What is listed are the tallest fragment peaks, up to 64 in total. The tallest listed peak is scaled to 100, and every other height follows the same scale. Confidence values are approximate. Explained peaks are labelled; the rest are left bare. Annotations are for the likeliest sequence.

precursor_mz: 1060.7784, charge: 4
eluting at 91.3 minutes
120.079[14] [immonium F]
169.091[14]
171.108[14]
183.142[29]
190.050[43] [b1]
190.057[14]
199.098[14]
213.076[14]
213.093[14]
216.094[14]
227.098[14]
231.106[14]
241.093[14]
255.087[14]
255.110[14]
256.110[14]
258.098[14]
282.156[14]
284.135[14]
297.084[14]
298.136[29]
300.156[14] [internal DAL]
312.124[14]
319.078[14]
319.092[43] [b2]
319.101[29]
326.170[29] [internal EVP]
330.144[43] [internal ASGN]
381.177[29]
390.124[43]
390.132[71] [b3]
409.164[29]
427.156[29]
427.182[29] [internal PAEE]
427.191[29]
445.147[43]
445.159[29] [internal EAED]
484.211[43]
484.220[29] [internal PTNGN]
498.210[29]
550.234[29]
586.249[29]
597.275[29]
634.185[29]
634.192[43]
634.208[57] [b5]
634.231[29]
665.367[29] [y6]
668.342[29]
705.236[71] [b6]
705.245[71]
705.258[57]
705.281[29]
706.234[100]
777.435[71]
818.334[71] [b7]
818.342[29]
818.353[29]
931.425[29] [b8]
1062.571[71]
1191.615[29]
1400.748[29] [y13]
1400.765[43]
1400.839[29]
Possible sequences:
1) (+42.01)-M(+15.99)EAEDALIQEVPAEEAVAETAPTNGNTPIEPDLASGNFIK: 0.60
2) something unlisted: 0.40
Observed mass: 4239.084 Da

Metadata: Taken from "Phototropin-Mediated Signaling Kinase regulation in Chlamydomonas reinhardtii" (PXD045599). The biological material was derived from Chlamydomonas reinhardtii. The proteins had been digested by trypsin. Spectra from TripleTOF 5600.